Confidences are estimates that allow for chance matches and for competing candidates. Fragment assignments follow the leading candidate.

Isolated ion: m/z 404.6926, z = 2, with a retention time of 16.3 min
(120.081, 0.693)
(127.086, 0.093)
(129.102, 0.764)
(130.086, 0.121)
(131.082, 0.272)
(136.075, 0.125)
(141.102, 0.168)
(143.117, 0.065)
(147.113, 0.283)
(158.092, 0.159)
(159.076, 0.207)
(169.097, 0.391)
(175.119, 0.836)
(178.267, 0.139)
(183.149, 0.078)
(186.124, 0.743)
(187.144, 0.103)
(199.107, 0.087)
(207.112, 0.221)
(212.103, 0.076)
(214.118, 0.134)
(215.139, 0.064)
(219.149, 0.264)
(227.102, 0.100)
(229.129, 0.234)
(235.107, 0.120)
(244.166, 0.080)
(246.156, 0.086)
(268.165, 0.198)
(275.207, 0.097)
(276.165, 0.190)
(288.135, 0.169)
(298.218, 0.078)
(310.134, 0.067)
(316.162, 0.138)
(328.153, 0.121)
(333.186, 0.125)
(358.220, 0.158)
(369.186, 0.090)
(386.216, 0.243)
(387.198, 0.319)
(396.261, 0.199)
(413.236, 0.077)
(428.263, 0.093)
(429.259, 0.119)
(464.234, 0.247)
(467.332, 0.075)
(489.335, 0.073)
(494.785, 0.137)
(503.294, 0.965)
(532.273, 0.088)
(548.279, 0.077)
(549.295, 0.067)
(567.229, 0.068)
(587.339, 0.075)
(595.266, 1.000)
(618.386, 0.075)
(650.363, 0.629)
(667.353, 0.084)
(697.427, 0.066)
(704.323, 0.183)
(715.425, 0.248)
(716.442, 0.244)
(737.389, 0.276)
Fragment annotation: 175.119 y1, 246.156 y2, 333.186 y3, 464.234 y4, 595.266 y5, 214.118 b2, 158.092 y1-NH3, 229.129 y2-NH3, 316.162 y3-NH3, 186.124 a2
Plausible peptides:
* NVMMSAR (98%)
Formula: C31H57N11O10S2
Calculated monoisotopic mass: 807.3731 Da
Organism: Mus musculus
Precursor neutral mass: 807.371 Da
Stretches of unproven order: N1-V2

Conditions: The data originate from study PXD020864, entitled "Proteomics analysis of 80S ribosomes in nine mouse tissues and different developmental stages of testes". The sample comes from Mus musculus. The sample: material: testis; time: 4 weeks postnatal; extract: 80S ribosome (monosome) proteins. The proteins were cleaved with trypsin. Acquisition: HCD on Orbitrap Fusion Lumos.